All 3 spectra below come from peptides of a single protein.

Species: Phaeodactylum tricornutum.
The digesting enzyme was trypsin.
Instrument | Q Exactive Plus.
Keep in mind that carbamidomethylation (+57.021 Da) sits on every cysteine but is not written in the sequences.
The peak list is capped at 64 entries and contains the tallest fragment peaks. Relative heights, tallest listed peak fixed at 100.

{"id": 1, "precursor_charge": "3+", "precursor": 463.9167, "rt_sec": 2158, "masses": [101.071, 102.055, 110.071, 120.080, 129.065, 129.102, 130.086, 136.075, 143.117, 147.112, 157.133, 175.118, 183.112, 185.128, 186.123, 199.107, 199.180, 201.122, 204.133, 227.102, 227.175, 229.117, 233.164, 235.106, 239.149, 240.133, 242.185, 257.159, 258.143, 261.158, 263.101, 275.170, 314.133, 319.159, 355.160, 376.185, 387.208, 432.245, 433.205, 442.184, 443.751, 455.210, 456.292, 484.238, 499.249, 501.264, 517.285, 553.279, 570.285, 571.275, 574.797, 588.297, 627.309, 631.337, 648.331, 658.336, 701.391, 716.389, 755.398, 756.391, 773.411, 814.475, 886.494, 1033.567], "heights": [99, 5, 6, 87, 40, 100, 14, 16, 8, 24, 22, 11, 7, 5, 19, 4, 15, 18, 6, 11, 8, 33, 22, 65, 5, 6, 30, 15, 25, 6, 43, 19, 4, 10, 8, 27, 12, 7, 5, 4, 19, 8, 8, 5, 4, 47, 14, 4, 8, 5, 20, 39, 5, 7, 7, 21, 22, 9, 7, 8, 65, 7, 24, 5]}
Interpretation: GAIDFLGKSPEQK, probability 0.99
Identified fragments:
- 101.071: a_2
- 102.055: E immonium
- 120.080: F immonium
- 129.065: b_2
- 129.102: y_1-H2O
- 130.086: y_1-NH3
- 147.112: y_1
- 157.133: int. AI-CO
- 185.128: int. AI
- 186.123: int. GK
- 199.107: int. PE-CO
- 201.122: int. ID-CO
- 227.102: int. PE
- 229.117: int. ID
- 233.164: int. FL-CO
- 235.106: int. DF-CO
- 257.159: y_2-H2O
- 258.143: y_2-NH3
- 261.158: int. FL
- 263.101: int. DF
- 275.170: y_2
- 314.133: int. SPE
- 355.160: int. PEQ
- 376.185: int. IDF
- 387.208: y_7++
- 433.205: int. DFLG
- 443.751: y_8++
- 484.238: y_4-NH3
- 501.264: y_4
- 517.285: y_9++
- 570.285: y_5-H2O
- 571.275: y_5-NH3
- 574.797: y_10++
- 588.297: y_5
- 631.337: y_11++
- 716.389: y_6
- 755.398: y_7-H2O
- 756.391: y_7-NH3
- 773.411: y_7
- 886.494: y_8
- 1033.567: y_9

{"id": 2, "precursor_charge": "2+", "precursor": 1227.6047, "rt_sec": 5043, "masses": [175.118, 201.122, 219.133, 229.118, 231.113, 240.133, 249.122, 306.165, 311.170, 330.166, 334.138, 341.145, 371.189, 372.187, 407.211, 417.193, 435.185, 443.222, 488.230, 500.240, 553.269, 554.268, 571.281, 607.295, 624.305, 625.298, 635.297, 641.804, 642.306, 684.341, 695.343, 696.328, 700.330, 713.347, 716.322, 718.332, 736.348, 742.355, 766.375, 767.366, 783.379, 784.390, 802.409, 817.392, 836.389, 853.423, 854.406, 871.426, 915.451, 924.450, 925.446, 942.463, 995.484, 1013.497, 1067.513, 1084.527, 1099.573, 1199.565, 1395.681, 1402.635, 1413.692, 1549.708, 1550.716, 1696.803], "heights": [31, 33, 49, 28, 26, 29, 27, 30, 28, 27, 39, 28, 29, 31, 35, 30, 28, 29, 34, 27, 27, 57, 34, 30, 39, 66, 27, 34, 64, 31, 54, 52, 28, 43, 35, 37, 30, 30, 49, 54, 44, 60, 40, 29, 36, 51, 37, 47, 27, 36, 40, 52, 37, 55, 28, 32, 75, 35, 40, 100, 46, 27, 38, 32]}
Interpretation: QKDQAAAASAAADTISTLDAFTSSL, probability 0.99
Identified fragments:
- 201.122: y_2-H2O
- 219.133: y_2
- 229.118: int. LD
- 231.113: int. FT-H2O
- 240.133: b_2-NH3
- 249.122: int. FT
- 306.165: y_3
- 330.166: int. DTI
- 334.138: int. DAF
- 372.187: b_3
- 407.211: y_4
- 435.185: int. DAFT
- 443.222: int. KDQA
- 500.240: b_4
- 553.269: b_5-H2O
- 571.281: b_5
- 624.305: b_6-H2O
- 625.298: b_6-NH3
- 641.804: b_14-H2O++
- 642.306: b_14-NH3++
- 695.343: b_7-H2O
- 696.328: b_7-NH3
- 713.347: b_7
- 742.355: b_16-NH3++
- 766.375: b_8-H2O
- 767.366: b_8-NH3
- 784.390: b_8
- 853.423: y_8
- 854.406: b_9-NH3
- 871.426: b_9
- 915.451: b_19++
- 924.450: b_10-H2O
- 925.446: b_10-NH3
- 942.463: b_10
- 995.484: b_11-H2O
- 1013.497: b_11
- 1067.513: b_12-NH3
- 1084.527: b_12
- 1199.565: b_13
- 1395.681: b_15-H2O
- 1413.692: b_15

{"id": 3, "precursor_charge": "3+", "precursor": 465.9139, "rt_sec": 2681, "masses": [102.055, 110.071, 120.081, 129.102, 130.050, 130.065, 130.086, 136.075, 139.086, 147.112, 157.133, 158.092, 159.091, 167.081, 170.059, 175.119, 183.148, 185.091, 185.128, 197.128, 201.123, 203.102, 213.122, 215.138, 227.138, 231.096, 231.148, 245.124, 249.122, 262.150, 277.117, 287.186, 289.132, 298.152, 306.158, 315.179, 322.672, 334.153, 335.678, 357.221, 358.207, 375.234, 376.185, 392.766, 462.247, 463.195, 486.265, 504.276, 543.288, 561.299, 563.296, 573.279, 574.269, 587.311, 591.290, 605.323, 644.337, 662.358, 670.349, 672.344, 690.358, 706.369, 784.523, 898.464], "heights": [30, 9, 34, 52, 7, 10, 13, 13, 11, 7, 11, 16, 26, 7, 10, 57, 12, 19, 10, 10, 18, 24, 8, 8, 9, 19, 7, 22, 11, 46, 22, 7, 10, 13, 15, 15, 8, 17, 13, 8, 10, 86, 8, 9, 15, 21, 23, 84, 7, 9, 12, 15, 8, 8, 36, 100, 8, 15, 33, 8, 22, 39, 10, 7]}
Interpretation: KWFEVTTELSR, probability 0.99
Identified fragments:
- 102.055: E immonium
- 120.081: F immonium
- 158.092: b_2++
- 159.091: W immonium
- 175.119: y_1
- 185.091: int. TT-H2O
- 201.123: int. VT
- 203.102: int. TT
- 231.096: int. TE
- 245.124: y_2-NH3
- 249.122: int. FE-CO
- 262.150: y_2
- 277.117: int. FE
- 287.186: a_2
- 298.152: b_2-NH3
- 306.158: int. WF-CO
- 315.179: b_2
- 334.153: int. WF
- 357.221: y_3-H2O
- 358.207: y_3-NH3
- 375.234: y_3
- 376.185: int. FEV
- 462.247: b_3
- 463.195: int. WFE
- 486.265: y_4-H2O
- 504.276: y_4
- 563.296: a_4
- 573.279: b_4-H2O
- 574.269: b_4-NH3
- 587.311: y_5-H2O
- 591.290: b_4
- 605.323: y_5
- 662.358: a_5
- 672.344: b_5-H2O
- 690.358: b_5
- 706.369: y_6

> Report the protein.
Uncharacterized protein (PTTT1_LOCUS10776, A0A8J9S4S7).

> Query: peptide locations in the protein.
KWFEVTTELSR (110-120), GAIDFLGKSPEQK (127-139), QKDQAAAASAAADTISTLDAFTSSL (158-182).

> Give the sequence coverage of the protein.
49 of 182 amino acid residues (27%).